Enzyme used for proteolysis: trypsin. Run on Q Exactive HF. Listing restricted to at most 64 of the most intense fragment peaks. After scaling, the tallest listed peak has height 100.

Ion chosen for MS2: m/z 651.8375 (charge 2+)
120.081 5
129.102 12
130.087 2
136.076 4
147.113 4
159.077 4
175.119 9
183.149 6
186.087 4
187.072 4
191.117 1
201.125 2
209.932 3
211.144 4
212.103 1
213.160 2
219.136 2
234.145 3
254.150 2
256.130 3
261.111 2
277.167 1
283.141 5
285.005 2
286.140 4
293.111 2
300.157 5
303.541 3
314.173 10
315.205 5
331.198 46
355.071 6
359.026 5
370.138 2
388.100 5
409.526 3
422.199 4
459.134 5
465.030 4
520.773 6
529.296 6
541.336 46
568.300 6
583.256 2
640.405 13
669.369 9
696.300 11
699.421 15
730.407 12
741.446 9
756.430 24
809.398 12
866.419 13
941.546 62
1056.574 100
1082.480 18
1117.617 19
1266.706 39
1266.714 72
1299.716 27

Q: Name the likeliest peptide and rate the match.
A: DAGGNFTVPLPSK
Confidence in the match: almost certain, 99%
Alternative assignments: none found

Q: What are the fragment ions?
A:
y5: 541.336
y3: 331.198
y6: 640.405
y1-H2O: 129.102
y3-NH3: 314.173
y7: 741.446
immonium F: 120.081
b2: 187.072
y1: 147.113
a2: 159.077
internal-AGG: 186.087
y2: 234.145
y1-NH3: 130.087

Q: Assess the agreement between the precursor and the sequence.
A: Expected m/z 651.8381; deviation -0.9 ppm.